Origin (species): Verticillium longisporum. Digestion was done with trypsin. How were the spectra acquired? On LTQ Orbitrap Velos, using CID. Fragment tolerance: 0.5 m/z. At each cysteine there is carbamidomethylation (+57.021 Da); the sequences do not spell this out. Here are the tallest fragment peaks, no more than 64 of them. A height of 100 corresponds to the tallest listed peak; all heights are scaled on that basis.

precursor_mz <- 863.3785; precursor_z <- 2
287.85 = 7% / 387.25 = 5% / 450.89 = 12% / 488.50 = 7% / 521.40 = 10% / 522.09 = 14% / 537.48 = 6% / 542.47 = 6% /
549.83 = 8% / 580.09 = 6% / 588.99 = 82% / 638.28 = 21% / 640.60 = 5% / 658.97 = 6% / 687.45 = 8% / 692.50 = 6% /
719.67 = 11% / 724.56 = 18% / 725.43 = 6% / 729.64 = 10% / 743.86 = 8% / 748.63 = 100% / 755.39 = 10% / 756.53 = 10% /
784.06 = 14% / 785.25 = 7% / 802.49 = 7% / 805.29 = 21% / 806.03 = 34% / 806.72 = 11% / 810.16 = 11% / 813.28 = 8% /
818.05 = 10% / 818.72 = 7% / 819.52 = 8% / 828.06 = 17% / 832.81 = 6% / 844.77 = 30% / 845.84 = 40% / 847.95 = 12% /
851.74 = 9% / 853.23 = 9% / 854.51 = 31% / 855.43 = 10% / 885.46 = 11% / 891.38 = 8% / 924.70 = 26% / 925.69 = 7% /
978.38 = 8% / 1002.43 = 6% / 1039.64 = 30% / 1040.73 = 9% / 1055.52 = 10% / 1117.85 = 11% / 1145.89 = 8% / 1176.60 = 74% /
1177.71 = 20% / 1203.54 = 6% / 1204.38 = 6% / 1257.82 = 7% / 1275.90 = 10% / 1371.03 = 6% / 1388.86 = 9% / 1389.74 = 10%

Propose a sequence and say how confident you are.
- DDGYVHDAECLIYR [almost certain]

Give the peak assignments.
588.99 -> y9++ | 638.28 -> y10++ or b11++ | 687.45 -> b6 | 724.56 -> y5 | 725.43 -> y5 M+1 | 748.63 -> y12++ | 802.49 -> b7 | 806.03 -> y13++ | 854.51 -> prec-H2O++ | 924.70 -> y7 | 925.69 -> y7 M+1 | 1002.43 -> b9 | 1039.64 -> y8 | 1040.73 -> y8 M+1 | 1176.60 -> y9 | 1177.71 -> y9 M+1 | 1275.90 -> y10 | 1388.86 -> b12

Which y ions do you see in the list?
y5, y7, y8, y9, y10, y12 and y13.